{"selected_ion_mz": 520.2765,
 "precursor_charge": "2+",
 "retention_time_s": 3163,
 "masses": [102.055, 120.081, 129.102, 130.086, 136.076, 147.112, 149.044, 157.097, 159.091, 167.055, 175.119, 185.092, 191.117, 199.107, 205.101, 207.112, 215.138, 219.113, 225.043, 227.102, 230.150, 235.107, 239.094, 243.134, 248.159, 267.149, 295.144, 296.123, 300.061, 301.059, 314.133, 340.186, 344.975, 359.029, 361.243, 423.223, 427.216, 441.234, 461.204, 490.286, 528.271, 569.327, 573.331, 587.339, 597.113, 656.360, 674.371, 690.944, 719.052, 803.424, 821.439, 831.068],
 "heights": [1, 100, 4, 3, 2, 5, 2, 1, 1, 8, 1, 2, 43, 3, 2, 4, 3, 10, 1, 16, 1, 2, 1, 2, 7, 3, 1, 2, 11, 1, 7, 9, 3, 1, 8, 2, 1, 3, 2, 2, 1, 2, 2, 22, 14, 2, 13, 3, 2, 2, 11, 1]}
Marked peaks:
ion	m/z
y1	147.112
y2	248.159
y3	361.243
y4	490.286
y5	587.339
y6	674.371
y7	821.439
b2	219.113
y1-H2O	129.102
y1-NH3	130.086
y2-H2O	230.150
y5-H2O	569.327
y6-H2O	656.360
y7-H2O	803.424
a2	191.117
int SP-CO	157.097
int SP	185.092
int PE-CO	199.107
int FS-CO	207.112
int LT	215.138
int PE	227.102
int FS	235.107
int EL	243.134
int FF-CO	267.149
int FF	295.144
int SPE-H2O	296.123
int SPE	314.133
int PEL	340.186
int SPEL	427.216
int PELT	441.234
int FSPE	461.204
E immonium	102.055
F immonium	120.081
Assignment: AFFSPELTK
Confidence in the match: 0.99
Could also be: none found
Elemental formula: C50H74N10O14; Matched intensity: 83%; Source protein: Uncharacterized protein (HMPREF9195_00382, A0AA87TFM0); Position in protein: 405-413; Observed mass: 1038.538 Da

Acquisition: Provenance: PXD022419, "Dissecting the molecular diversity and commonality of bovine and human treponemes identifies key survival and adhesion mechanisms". Sample details: material: cell pellet. The digestion used trypsin. Data acquired on Q Exactive.